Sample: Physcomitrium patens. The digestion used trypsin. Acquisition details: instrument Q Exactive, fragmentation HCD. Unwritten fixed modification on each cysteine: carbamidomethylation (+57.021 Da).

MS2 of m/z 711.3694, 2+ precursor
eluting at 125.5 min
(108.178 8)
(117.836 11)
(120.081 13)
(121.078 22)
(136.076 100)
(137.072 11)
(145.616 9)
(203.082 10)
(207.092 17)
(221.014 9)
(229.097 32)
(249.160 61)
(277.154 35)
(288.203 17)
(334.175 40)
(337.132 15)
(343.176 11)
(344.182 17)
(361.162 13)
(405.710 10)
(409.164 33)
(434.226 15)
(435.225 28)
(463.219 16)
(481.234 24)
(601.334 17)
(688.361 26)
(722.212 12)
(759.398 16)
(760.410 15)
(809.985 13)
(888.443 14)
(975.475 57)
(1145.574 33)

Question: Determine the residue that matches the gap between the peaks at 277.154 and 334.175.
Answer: The residue matching the gap of 57.021 is glycine (G), residue mass 57.021.

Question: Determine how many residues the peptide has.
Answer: 13 amino acid residues.

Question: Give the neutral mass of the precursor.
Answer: It is 1420.724 Da, since (m/z − 1.00728) × 2 gives that value.

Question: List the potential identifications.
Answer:
  YLGLSEASPSEIR	0.99

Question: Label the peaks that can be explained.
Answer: {"imm. Y": 136.076, "a2+": 249.160, "b2+": 277.154, "y2+": 288.203, "b3+": 334.175, "y5+": 601.334, "y6+": 688.361, "y7+": 759.398, "y8+": 888.443, "y9+": 975.475, "y11+": 1145.574}

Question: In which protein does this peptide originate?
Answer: NADP-dependent oxidoreductase domain-containing protein (LOC112279284, A9TBB5), residues 158 to 170.

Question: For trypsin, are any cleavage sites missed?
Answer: No site was missed.